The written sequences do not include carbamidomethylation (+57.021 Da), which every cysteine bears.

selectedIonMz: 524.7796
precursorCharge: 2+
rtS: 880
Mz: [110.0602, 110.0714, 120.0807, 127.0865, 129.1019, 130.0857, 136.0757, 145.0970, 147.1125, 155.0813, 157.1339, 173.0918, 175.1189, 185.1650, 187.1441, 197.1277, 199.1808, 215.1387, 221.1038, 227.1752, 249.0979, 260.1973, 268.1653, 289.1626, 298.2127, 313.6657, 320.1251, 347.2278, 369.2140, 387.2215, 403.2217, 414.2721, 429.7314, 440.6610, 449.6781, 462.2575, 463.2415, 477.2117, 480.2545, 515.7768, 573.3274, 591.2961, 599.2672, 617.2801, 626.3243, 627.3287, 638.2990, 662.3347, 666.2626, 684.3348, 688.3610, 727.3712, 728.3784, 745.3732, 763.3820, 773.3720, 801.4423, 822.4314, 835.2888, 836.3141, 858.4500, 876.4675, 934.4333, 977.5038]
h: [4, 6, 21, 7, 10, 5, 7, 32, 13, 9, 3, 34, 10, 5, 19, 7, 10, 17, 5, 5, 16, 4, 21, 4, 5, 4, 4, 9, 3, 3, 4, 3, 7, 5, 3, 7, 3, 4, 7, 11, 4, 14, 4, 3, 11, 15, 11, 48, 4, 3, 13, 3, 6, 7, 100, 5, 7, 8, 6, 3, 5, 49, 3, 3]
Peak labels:
| m/z | ion |
|---|---|
| 129.1019 | y1-H2O |
| 130.0857 | y1-NH3 |
| 145.0970 | a2 |
| 147.1125 | y1 |
| 155.0813 | b2-H2O |
| 173.0918 | b2 |
| 187.1441 | internal-TL-CO |
| 197.1277 | internal-TL-H2O |
| 215.1387 | internal-TL |
| 260.1973 | y2 |
| 268.1653 | b3-H2O |
| 347.2278 | y3 |
| 369.2140 | b4-H2O |
| 387.2215 | b4 |
| 429.7314 | y8-H2O^2 |
| 462.2575 | y4 |
| 480.2545 | y9-H2O^2 |
| 515.7768 | prec-H2O^2 |
| 591.2961 | y5 |
| 662.3347 | y6 |
| 745.3732 | y7-H2O |
| 763.3820 | y7 |
| 858.4500 | y8-H2O |
| 876.4675 | y8 |
| 977.5038 | y9 |
Suggested sequence: ATLTAEDSLK
Probability: 0.99
Explained intensity: 64% | Cleavages seen: 9 of 9 | Stretches of unproven order: none

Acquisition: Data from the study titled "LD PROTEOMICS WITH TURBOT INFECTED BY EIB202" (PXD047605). In terms of species, the sample is from Scophthalmus maximus. Sample details: material: liver lipid droplets; time: 48 hours post-injection; treatment: PBS injection (control). The digestion used trypsin. Which instrument and fragmentation? Q Exactive HF and HCD.